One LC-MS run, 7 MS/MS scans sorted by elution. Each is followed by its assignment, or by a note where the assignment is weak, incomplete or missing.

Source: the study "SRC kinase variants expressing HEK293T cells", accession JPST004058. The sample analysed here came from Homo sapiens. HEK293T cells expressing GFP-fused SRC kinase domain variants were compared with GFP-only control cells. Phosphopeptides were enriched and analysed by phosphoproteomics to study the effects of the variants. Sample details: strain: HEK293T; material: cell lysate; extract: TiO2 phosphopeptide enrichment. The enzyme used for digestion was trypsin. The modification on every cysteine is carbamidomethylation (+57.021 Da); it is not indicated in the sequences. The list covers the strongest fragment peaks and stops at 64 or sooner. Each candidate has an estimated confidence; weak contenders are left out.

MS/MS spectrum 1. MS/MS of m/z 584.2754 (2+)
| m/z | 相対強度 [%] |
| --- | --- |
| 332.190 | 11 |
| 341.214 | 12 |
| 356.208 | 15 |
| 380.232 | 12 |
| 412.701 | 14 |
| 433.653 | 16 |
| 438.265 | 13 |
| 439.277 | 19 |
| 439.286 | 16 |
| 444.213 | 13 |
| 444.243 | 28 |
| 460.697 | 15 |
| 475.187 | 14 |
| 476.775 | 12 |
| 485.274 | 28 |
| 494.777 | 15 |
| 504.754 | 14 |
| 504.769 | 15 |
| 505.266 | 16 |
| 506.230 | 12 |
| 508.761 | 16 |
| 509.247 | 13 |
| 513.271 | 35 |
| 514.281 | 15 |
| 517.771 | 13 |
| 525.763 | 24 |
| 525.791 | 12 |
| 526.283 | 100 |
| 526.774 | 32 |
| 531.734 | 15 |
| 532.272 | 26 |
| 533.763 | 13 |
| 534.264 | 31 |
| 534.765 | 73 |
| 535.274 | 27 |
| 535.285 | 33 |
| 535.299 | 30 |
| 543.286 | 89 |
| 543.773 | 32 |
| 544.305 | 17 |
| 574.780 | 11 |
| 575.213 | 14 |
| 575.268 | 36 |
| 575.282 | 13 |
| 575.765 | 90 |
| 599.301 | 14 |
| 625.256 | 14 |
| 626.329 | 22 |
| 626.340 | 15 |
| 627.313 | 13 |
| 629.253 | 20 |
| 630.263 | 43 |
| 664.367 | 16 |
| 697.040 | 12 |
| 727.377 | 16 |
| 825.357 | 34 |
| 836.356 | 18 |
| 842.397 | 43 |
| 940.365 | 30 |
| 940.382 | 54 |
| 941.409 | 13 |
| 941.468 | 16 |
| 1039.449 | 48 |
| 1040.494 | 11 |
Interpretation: KVDTT[Phospho]PNQGK
Match probability: 98%
PTMs: phosphorylation on T5 | Share of listed intensity explained: 35% | Backbone bonds with an ion: 6 of 9 | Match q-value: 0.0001
Peak identities: 332.19 -> y3; 444.24 -> b4; 535.29 -> precursor-98^2+; 543.29 -> y5; 575.27 -> precursor-18^2+; 575.77 -> precursor-17^2+; 625.26 -> b5; 626.33 -> y6-98; 727.38 -> y7-98; 825.36 -> y7; 836.36 -> b7; 842.40 -> y8-98; 940.38 -> y8; 941.47 -> y9-98; 1039.45 -> y9

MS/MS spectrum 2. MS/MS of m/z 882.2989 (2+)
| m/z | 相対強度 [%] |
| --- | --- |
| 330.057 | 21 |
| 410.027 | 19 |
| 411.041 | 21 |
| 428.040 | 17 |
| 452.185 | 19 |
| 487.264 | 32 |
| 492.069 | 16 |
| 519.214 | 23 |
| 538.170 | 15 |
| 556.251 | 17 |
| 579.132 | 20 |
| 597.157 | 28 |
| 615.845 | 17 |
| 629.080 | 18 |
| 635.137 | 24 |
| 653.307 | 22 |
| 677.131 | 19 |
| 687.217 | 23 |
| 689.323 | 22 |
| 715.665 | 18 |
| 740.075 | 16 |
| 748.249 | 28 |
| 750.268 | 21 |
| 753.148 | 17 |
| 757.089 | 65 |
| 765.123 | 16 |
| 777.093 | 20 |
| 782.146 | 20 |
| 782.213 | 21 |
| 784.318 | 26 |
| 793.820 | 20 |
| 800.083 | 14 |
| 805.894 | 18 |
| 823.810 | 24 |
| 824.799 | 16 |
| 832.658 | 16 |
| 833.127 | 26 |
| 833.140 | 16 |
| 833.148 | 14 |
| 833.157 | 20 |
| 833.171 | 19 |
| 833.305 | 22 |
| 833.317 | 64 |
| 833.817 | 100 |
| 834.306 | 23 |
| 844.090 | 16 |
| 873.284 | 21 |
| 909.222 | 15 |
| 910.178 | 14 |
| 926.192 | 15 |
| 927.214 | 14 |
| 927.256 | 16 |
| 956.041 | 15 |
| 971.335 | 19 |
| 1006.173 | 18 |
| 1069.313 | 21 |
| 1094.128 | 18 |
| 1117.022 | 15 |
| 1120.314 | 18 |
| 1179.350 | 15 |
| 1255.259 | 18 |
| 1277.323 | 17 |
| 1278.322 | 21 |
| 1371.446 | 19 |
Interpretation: [Gln->pyro-Glu]-QRS[Phospho]DQDS[Phospho]DSDQPSR
Match probability: 90%
PTMs: cyclisation to pyroglutamate on the N-terminus, phosphorylation on S3 and phosphorylation on S7 | Share of listed intensity explained: 13% | Backbone bonds with an ion: 3 of 13 | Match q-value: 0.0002
Peak identities: 452.19 -> b4-98; 487.26 -> y4; 689.32 -> y6; 833.31 -> precursor-98^2+; 873.28 -> precursor-18^2+; 971.34 -> y8; 1179.35 -> b10-98; 1277.32 -> b10; 1278.32 -> b10 isotope

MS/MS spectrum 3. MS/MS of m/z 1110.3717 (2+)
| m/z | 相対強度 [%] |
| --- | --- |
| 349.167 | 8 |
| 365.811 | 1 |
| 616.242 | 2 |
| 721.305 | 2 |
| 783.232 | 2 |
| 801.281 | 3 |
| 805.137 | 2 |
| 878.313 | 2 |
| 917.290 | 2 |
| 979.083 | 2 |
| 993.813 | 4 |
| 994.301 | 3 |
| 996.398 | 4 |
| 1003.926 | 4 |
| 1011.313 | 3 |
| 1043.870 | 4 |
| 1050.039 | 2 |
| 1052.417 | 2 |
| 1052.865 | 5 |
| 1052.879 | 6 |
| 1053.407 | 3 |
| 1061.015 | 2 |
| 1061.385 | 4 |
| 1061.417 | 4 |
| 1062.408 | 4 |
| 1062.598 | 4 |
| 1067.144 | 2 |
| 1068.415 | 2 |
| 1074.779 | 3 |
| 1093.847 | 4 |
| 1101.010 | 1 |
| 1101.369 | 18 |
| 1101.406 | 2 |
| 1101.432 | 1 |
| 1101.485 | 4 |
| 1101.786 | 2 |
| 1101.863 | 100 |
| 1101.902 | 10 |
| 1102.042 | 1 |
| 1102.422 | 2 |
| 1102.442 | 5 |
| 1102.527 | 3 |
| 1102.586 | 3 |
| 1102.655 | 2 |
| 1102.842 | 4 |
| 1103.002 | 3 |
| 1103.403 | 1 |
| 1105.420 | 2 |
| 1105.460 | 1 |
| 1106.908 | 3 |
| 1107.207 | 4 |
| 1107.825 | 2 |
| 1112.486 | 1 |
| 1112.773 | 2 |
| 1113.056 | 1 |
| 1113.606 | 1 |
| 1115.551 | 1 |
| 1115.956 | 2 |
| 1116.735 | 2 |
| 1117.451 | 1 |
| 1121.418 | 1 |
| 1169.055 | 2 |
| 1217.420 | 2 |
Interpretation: QNGSNDS[Phospho]DRYS[Phospho]DNEEDSK
Match probability: 45%
Runners-up: QNGS[Phospho]NDSDRYS[Phospho]DNEEDSK - 15%; QNGSNDSDRY[Phospho]S[Phospho]DNEEDSK - 15%; QNGSNDS[Phospho]DRY[Phospho]SDNEEDSK - 5%
Peak identities (best match): 349.17 -> y3; 616.24 -> b6; 721.31 -> y6; 783.23 -> b7; 917.29 -> y14^2+; 993.81 -> b16^2+; 1061.39 -> precursor-98^2+; 1068.42 -> y9-98; 1101.37 -> precursor-18^2+; 1101.86 -> precursor-17^2+; 1217.42 -> b10

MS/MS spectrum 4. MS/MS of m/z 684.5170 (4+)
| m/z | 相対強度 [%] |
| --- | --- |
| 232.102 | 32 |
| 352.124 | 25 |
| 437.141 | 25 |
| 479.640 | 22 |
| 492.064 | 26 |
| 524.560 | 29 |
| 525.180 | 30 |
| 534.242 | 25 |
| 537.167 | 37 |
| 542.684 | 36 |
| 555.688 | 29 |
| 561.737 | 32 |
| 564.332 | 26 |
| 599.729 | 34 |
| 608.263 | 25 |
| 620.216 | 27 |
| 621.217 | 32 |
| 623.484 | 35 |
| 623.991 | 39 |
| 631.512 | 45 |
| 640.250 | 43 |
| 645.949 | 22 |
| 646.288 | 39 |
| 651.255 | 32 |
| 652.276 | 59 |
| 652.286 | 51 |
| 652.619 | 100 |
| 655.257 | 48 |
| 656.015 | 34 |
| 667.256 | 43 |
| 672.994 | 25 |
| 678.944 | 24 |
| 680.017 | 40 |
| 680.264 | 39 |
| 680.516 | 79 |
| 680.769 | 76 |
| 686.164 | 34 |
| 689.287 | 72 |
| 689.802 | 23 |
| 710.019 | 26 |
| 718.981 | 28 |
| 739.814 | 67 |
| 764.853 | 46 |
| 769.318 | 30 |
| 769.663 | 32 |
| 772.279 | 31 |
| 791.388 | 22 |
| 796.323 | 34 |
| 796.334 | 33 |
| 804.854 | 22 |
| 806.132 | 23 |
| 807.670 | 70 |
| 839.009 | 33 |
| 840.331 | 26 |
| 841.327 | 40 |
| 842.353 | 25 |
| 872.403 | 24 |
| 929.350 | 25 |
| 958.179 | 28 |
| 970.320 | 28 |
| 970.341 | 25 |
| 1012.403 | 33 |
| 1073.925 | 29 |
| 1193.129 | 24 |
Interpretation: DTDS[Phospho]DREAGTETGGENNDKEEEEK
Match probability: 55%
Runners-up: DT[Phospho]DSDREAGTETGGENNDKEEEEK - 30%
Peak identities (best match): 534.24 -> y4; 555.69 -> b10-18^2+; 620.22 -> b11-18^2+; 652.28 -> y11-17^2+; 680.02 -> precursor-18^4+; 680.26 -> precursor-17^4+; 680.52 -> precursor-17^4+ isotope; 680.77 -> y12-17^2+; 689.29 -> y12^2+; 739.81 -> y13^2+; 791.39 -> y6; 840.33 -> y22^3+; 929.35 -> b9-98; 970.32 -> b8

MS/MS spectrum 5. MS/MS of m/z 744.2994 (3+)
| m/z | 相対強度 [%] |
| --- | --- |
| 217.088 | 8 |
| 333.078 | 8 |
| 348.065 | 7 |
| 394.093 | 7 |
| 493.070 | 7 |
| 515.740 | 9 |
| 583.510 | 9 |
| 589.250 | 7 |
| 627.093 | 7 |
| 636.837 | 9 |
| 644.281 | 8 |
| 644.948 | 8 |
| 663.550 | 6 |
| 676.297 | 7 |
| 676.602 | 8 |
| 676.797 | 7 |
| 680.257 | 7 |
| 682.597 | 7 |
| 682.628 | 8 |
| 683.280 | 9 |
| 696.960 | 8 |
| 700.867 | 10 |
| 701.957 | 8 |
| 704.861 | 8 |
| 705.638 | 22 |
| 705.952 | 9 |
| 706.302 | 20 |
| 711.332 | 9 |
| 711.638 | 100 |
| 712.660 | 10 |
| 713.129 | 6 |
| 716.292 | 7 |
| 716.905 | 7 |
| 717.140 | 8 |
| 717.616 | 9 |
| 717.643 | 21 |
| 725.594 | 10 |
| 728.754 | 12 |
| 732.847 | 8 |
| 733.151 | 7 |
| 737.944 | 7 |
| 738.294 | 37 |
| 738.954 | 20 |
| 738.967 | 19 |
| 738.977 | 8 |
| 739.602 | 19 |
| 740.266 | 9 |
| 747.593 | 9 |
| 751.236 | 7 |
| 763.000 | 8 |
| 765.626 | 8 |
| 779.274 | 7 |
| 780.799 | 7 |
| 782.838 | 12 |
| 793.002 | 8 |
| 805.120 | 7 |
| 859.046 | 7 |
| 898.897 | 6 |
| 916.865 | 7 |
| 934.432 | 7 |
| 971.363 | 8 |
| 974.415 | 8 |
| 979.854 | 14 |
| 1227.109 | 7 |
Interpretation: GQSQTS[Phospho]PDHRS[Phospho]DTSSPEVR
Match probability: 25%
Runners-up: GQSQTS[Phospho]PDHRSDTSS[Phospho]PEVR - 5%; GQS[Phospho]QTSPDHRS[Phospho]DTSSPEVR - 5%
Peak identities (best match): 711.64 -> precursor-98^3+; 728.75 -> b12^2+; 732.85 -> y13-98^2+; 738.29 -> precursor-18^3+; 779.27 -> b13^2+; 971.36 -> y16-17^2+; 974.42 -> y17-98^2+

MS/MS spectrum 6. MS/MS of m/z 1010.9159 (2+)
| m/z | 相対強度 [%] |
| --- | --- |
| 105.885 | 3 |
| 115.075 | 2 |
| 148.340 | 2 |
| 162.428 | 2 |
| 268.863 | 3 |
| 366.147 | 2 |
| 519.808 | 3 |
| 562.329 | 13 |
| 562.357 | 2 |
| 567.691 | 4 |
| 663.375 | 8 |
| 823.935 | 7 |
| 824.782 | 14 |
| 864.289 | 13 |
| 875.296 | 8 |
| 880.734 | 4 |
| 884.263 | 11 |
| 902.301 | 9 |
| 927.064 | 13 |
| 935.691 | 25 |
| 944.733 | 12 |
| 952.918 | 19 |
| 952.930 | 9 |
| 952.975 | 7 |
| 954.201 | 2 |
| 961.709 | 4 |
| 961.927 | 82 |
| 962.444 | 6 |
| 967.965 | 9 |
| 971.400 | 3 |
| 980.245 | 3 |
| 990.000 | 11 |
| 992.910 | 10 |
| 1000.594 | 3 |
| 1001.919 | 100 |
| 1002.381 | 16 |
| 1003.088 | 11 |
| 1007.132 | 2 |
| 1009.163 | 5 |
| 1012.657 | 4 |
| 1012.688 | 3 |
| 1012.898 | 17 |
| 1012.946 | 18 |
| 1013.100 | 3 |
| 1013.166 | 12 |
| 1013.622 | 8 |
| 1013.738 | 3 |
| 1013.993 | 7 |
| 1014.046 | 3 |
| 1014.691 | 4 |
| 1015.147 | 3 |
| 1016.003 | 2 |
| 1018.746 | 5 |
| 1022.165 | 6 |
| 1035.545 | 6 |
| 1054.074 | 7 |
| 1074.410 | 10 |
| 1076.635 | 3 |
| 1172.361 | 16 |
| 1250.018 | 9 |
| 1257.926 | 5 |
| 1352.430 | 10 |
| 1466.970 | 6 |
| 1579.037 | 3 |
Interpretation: EEQT[Phospho]DTSDGESVTHHIR
Match probability: 35%
Runners-up: EEQTDT[Phospho]SDGESVTHHIR - 25%; EEQTDTS[Phospho]DGESVTHHIR - 20%; EEQTDTSDGES[Phospho]VTHHIR - 5%
Peak identities (best match): 562.33 -> y4; 663.38 -> y5; 961.93 -> precursor-98^2+; 1001.92 -> precursor-18^2+; 1035.55 -> y9; 1172.36 -> b10

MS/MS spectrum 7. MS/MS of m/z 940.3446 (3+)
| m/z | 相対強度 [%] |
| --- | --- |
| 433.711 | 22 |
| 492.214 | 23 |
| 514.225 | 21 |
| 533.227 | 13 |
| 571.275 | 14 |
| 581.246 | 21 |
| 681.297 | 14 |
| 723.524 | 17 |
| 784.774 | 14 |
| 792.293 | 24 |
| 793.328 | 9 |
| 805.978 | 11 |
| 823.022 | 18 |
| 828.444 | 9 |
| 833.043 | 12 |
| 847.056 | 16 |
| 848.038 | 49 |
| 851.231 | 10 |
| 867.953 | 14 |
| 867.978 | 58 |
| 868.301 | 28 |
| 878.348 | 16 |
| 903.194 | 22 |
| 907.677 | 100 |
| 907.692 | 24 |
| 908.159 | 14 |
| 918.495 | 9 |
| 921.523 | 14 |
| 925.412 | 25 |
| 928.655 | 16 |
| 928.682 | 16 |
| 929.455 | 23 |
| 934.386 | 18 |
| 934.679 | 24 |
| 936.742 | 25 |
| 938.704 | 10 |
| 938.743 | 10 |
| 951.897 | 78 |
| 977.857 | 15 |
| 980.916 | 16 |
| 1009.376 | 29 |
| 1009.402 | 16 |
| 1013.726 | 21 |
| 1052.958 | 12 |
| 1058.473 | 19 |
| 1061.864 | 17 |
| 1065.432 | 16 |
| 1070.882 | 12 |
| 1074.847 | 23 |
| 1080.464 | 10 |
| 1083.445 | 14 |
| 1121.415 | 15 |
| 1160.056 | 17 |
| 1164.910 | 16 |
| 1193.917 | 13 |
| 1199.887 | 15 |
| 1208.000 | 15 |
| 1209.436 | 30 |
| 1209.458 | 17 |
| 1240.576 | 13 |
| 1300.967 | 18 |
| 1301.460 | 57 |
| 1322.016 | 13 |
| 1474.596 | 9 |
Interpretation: AFGESSTES[Phospho]DEEEEEGCGHTHCVR
Match probability: 25%
Runners-up: AFGESS[Phospho]TESDEEEEEGCGHTHCVR - 25%; AFGES[Phospho]STESDEEEEEGCGHTHCVR - 15%; AFGESSTESDEEEEEGCGHT[Phospho]HCVR - 15%
Peak identities (best match): 433.71 -> y7^2+; 492.21 -> b5; 533.23 -> y9-18^2+; 571.28 -> y4; 878.35 -> b9-98; 907.69 -> precursor-98^3+; 934.68 -> precursor-17^3+; 1009.40 -> y8-17; 1061.86 -> y17-17^2+; 1065.43 -> y9-18; 1083.45 -> y9; 1300.97 -> y22^2+